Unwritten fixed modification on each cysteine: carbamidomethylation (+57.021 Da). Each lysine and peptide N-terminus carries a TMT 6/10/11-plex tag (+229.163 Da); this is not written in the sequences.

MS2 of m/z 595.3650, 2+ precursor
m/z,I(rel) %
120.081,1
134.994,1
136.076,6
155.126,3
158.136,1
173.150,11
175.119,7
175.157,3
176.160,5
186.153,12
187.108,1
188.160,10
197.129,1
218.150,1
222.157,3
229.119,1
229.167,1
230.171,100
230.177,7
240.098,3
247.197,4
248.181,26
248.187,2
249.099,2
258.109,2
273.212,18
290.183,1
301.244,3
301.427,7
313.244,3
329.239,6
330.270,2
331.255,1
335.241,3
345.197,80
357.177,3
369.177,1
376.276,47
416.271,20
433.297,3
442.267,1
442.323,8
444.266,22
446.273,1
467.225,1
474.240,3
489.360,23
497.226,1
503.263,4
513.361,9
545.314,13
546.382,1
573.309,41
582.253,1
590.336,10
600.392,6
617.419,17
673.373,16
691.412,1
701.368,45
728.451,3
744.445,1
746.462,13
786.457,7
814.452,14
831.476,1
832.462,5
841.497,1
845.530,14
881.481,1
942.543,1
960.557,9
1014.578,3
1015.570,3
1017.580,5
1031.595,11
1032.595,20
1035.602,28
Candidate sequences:
1. DVEALGK [0.99]
Precursor error: +2.9 ppm
Share of listed intensity explained: 51%
Bond coverage: 6 of 6
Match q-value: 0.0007
From protein: Dynein axonemal heavy chain 17 (Dnah17, Q69Z23)
Protein's organism: Mus musculus
Fragment ions: 230.17 = tag ion | 345.20 = b1 | 376.28 = y1 | 416.27 = a2 | 433.30 = y2 | 444.27 = b2 | 545.31 = a3 | 546.38 = y3 | 573.31 = b3 | 600.39 = y4-NH3 | 617.42 = y4 | 728.45 = y5-H2O | 746.46 = y5 | 786.46 = a6 | 814.45 = b6 | 845.53 = y6

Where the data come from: The specimen is from Mus musculus. Conditions of this sample: run type: fraction series; material: hippocampus; time: 12 months of age; extract: RIPA-insoluble fraction (8 M urea, 2% SDS); tmt mix: wild type and N40K transgenic; fraction: 35. Digest: trypsin. Acquired on Q Exactive HF with HCD.